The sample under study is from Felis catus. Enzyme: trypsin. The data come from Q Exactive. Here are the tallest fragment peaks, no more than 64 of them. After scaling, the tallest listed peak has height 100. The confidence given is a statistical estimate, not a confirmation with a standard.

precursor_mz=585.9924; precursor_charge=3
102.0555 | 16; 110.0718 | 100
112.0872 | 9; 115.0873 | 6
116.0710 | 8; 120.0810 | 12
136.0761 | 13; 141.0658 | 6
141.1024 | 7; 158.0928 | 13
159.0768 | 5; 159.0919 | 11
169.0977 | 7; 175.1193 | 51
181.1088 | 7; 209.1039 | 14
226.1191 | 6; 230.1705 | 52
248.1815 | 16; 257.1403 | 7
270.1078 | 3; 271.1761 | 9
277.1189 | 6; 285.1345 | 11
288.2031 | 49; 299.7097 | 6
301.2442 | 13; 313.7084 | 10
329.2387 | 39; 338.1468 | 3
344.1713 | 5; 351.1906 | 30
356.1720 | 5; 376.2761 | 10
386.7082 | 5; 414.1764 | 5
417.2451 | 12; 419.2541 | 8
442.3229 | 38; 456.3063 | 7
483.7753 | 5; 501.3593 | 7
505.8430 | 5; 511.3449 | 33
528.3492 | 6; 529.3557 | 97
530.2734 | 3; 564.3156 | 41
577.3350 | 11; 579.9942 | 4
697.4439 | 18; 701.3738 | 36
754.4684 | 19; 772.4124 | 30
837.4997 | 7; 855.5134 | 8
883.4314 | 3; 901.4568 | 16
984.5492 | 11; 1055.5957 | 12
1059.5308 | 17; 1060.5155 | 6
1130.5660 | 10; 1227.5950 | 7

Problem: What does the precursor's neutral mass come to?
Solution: Evaluating 3 × (m/z − 1.00728) gives 1754.955 Da.

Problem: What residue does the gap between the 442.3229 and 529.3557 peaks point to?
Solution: Peak-to-peak difference 87.0328; matches serine (S), residue mass 87.0320.

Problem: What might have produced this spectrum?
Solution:
- [+229.1629]-VLSPAGTEAHFELR: 0.99

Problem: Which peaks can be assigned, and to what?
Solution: imm H (110.07), b(3) (529.36), tag ion (230.17), y(1) (175.12), y(2) (288.20), y(4) (564.32), b(1) (329.24), b(2) (442.32), y(5) (701.37), b(3)-18 (511.34), y(5)^2 (351.19), y(6) (772.41), b(6) (754.47), b(5) (697.44), y(9) (1059.53), imm E (102.06), y(7) (901.46), AH internal (209.10), y(1)-17 (158.09), a(1) (301.24), y(3) (417.25), imm F (120.08), b(9) (1055.60), b(8) (984.55), HF internal (285.13), y(10) (1130.57), imm R-17 (112.09), y(2)-17 (271.18), b(7) (855.51), b(7)-18 (837.50), PA internal (169.10), a(3) (501.36), PA-28 internal (141.10), HF-28 internal (257.14), AH-28 internal (181.11), GT-18 internal (141.07), PAG internal (226.12), FE internal (277.12), GT internal (159.08), AHF internal (356.17), HFE internal (414.18), y(6)^2 (386.71), p-18^3 (579.99), EAH internal (338.15)

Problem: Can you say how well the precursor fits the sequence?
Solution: Taking 585.9912 as the calculated m/z, the error equals +2.0 ppm.